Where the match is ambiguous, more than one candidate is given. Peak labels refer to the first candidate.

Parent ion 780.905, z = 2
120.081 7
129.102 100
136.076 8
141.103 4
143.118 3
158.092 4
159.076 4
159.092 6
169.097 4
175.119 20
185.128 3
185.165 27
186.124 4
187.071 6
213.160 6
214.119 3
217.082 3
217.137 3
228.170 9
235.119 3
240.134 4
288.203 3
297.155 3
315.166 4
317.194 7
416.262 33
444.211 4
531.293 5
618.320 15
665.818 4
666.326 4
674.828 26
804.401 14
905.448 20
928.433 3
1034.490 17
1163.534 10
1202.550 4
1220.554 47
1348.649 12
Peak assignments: {"175.119": "y(1) +R", "317.194": "y(3) +AA", "416.262": "y(4) +V", "531.293": "y(5) +D", "618.320": "y(6) +S", "804.401": "y(7) +W", "905.448": "y(8) +T", "1034.490": "y(9) +E", "1163.534": "y(10) +E", "1220.554": "y(11) +G", "1348.649": "y(12) +K", "674.828": "y(12)(2+)", "213.160": "b(2) +IV", "158.092": "y(1)-NH3", "1202.550": "y(11)-H2O", "665.818": "y(12)-H2O(2+)", "185.165": "a(2)", "159.076": "int GE-CO", "186.124": "int KG", "187.071": "int GE", "228.170": "int VK", "297.155": "int KGE-H2O", "315.166": "int KGE", "444.211": "int KGEE", "159.092": "imm W"}
First choice: IVKGEETWSDVAAR
Confidence: very high
Alternatives: none close
Calculated mass: 1559.7944 Da | Explained intensity: 66% | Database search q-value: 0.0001 | Precursor neutral mass: 1559.795 Da | Cleavage: one end was not made by the enzyme

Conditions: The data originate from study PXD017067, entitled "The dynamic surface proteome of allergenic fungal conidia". Recorded for this sample: organism: Alternaria alternata; material: resting conidia. The digesting enzyme was trypsin. These spectra were measured on Q Exactive.